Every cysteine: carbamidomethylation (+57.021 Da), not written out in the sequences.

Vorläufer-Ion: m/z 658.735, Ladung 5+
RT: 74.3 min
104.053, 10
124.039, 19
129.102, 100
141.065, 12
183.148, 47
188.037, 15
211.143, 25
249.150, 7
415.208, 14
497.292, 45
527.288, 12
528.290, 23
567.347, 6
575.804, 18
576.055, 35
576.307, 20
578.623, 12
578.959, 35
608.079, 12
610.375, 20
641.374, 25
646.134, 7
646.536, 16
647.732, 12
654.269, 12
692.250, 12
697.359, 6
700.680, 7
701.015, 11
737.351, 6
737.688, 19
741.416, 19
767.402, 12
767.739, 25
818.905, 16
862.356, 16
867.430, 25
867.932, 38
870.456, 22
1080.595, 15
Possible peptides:
1. GM[+15.9949]EDKDGLKPIIDKPPEDSQPLEMLGHRK [90%]
Elemental formula: C141H233N39O47S2 | Calculated mass: 3288.6482 Da | Backbone bonds with an ion: 11 of 28 | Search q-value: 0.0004 | Protein: Inter-alpha-trypsin inhibitor heavy chain H1 (ITIH1, A0A9L0S1S1) | Protein positions: 612-640 | Protein's organism: Equus caballus | Observed mass: 3288.639 Da
What each peak is: imm. M (104.053), y1-H2O (129.102), b2-CH4SO (141.065), y4++ (249.150), y4 (497.292), internal PIIDK (567.347), y15+++ (578.623), y5 (610.375), internal PPEDSQ (654.269), b6 (692.250), y18+++ (697.359), b20+++ (737.351), y6 (741.416), y20+++ (767.402), y20+++ isotope (767.739), y14++ (818.905), b8 (862.356), y15++ (867.430), y15++ isotope (867.932), y7 (870.456), y9 (1080.595)

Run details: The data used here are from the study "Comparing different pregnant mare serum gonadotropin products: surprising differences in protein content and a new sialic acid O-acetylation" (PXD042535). Derived from Equus caballus. The sample: material: pregnant mare serum gonadotropin product; product: company D. Digestion was done with trypsin. The instrument used was Q Exactive.